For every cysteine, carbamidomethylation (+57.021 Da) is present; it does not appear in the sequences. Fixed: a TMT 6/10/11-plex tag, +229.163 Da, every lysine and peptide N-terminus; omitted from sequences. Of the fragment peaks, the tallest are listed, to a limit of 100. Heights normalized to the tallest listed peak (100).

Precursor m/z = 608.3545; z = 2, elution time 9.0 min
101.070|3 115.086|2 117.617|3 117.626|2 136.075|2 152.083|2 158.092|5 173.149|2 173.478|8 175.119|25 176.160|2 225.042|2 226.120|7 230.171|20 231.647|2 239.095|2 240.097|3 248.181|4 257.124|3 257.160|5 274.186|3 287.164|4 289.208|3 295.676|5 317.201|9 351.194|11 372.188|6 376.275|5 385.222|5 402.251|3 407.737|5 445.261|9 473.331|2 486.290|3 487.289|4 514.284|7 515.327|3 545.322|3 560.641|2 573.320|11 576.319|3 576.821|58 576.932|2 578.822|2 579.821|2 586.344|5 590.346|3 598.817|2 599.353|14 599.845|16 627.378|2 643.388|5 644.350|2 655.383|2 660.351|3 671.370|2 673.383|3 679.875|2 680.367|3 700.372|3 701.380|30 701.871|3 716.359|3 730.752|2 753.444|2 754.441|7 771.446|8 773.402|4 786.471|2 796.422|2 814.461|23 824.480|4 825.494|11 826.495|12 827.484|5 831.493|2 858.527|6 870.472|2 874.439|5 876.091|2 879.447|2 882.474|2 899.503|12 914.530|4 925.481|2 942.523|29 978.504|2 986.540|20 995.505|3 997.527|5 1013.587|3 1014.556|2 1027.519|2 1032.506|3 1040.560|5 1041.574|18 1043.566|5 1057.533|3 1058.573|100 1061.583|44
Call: SQQQLQVR
Assignment confidence: confident
Competing matches: -
Calculated mass: 1214.6934 Da
Share of listed intensity explained: 37%
Cleavages seen: 7 of 7
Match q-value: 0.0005
Source protein: Uncharacterized protein (CHLRE_06g278098v5, A0A2K3DNT9)
Protein's organism: Chlamydomonas reinhardtii
Matched peaks:
  175.12 y1
  274.19 y2
  402.25 y3
  515.33 y4
  643.39 y5
  771.45 y6
  899.50 y7
  317.20 b1
  445.26 b2
  573.32 b3
  701.38 b4
  814.46 b5
  942.52 b6
  1041.57 b7
  158.09 y1-NH3
  257.16 y2-NH3
  385.22 y3-NH3
  882.47 y7-NH3
  925.48 b6-NH3
  289.21 a1
  545.32 a3
  673.38 a4
  786.47 a5
  914.53 a6
  1013.59 a7
  599.35 precursor-H2O 2+
  599.85 precursor-NH3 2+
  101.07 Imm-Q
  230.17 tag ion

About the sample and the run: organism=Chlamydomonas reinhardtii. Sample details: material: extracellular vesicles from culture medium. Digestion enzyme: trypsin. Spectra from Orbitrap Fusion, fragmentation method HCD.